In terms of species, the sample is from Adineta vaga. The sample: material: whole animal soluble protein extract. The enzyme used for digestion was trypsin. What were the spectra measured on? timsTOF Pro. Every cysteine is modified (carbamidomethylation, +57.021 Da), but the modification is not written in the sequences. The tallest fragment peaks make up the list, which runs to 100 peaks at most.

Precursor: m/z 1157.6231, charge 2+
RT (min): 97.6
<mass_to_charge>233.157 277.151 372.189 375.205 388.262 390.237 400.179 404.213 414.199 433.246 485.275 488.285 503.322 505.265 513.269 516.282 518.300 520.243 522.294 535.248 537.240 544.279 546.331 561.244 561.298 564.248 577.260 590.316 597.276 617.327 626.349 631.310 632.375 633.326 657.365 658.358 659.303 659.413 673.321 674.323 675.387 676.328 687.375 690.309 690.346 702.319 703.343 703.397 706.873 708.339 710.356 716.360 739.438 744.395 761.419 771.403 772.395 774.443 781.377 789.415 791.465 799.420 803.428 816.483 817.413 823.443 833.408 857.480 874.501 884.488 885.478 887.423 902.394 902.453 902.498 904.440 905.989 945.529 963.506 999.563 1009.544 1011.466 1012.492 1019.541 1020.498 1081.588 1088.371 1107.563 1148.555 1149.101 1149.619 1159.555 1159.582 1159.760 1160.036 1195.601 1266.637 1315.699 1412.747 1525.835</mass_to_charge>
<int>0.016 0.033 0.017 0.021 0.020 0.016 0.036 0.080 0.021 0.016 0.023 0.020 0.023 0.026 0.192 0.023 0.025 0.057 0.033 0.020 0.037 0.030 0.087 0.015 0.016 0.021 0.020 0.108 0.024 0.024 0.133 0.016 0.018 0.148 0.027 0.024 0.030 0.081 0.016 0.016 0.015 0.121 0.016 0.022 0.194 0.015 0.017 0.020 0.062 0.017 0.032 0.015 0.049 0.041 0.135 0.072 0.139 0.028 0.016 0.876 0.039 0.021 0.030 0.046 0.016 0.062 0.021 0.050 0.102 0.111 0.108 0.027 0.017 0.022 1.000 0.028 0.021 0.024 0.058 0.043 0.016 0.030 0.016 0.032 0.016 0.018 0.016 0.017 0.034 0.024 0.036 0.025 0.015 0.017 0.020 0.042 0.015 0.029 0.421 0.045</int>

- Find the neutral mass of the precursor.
  2313.232 Da, found by subtracting 1.00728 from the m/z and multiplying the difference by 2.

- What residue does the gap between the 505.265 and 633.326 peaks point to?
  The gap amounts to 128.061; the matching residue is glutamine (Q) at residue mass 128.059.

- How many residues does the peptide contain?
  21 amino acid residues.

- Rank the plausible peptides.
  YIIDQGVIPPLCELLSVADAK
Assignment confidence: confident, 99%
Other contenders: none

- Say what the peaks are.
  b2 (277.151) | b3 (390.237) | y4 (404.213) | internal-IDQG (414.199) | y5-H2O (485.275) | b4 (505.265) | y10-H2O++ (544.279) | y6 (590.316) | b5 (633.326) | y12++ (658.358) | b6-NH3 (673.321) | b6 (690.346) | y7 (703.397) | y13++ (706.873) | internal-PPLCEL (710.356) | a7 (761.419) | b7-H2O (771.403) | b7-NH3 (772.395) | b7 (789.415) | y8 (816.483) | a8 (874.501) | b8-H2O (884.488) | b8-NH3 (885.478) | b8 (902.498) | y9 (945.529) | b9 (999.563) | y19++ (1019.541) | precursor-NH3++ (1149.101) | y12 (1315.699) | y13 (1412.747) | y14 (1525.835)
Further peaks fit a co-eluting peptide: FLNLETDAGDILTEMITCTR (2+, m/z 1157.06): b3 (375.205) | b4 (488.285) | b5 (617.327) | b7 (833.408) | b8 (904.440) | y8 (1011.466)